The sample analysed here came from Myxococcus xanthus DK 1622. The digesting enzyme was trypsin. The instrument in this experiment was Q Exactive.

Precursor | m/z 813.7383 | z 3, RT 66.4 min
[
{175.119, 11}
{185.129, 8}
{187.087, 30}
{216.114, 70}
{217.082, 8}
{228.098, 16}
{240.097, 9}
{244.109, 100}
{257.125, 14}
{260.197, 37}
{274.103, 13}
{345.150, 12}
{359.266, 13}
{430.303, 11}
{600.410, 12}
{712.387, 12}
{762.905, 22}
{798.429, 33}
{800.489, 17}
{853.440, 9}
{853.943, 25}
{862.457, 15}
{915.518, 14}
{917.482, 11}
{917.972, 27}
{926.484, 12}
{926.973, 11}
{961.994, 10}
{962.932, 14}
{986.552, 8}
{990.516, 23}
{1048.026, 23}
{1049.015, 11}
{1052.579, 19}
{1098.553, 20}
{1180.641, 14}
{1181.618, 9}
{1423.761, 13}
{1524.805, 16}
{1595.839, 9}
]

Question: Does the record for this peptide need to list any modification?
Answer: No.

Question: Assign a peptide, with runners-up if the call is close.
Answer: GWTDGAQQATGSVQHDAEGLAVLK
Confidence: confident, 99%

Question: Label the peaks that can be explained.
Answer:
| m/z | ion |
|---|---|
| 244.109 | b_2 |
| 216.114 | a_2 |
| 260.197 | y_2 |
| 798.429 | y_16(2+) |
| 917.972 | y_18-NH3(2+) |
| 853.943 | y_17-NH3(2+) |
| 1048.026 | y_21(2+) |
| 990.516 | y_20(2+) |
| 762.905 | y_15(2+) |
| 1098.553 | y_22(2+) |
| 1052.579 | y_10 |
| 800.489 | y_8 |
| 1524.805 | y_15 |
| 862.457 | y_17(2+) |
| 915.518 | y_9 |
| 1180.641 | y_11 |
| 257.125 | int(QQ) |
| 274.103 | int(TDG) |
| 359.266 | y_3 |
| 1423.761 | y_14 |
| 926.484 | y_18(2+) |
| 712.387 | y_14(2+) |
| 600.410 | y_6 |
| 430.303 | y_4 |
| 917.482 | y_18-H2O(2+) |
| 961.994 | y_19(2+) |
| 853.440 | y_17-H2O(2+) |
| 1595.839 | y_16 |
| 185.129 | int(LA) |
| 217.082 | int(TD) |

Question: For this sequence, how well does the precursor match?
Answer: The m/z should be 813.7348 in theory, so the error is +4.3 ppm.